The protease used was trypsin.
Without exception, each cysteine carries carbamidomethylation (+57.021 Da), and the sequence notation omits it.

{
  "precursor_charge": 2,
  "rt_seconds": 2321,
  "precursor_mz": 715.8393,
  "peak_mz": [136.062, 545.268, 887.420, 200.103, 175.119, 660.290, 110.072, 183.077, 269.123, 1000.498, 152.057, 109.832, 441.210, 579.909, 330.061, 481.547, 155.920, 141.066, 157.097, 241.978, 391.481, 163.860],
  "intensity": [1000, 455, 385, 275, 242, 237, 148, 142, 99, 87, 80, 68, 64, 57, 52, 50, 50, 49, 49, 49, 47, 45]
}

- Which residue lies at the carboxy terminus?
  Residue: arginine (R).

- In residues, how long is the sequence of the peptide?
  The peptide is 13 residues long.

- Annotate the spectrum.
  y1 = 175.119; y5 = 545.268; y6 = 660.290; y8 = 887.420; y9 = 1000.498; b2 = 200.103; y4-17 = 441.210; b2-17 = 183.077

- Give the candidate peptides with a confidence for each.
  1. AQCAINIDSPGER (0.99)

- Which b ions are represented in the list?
  b2.

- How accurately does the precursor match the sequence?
  Theoretical m/z = 715.8383, thus error = +1.4 ppm.

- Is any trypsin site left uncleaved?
  No site was missed.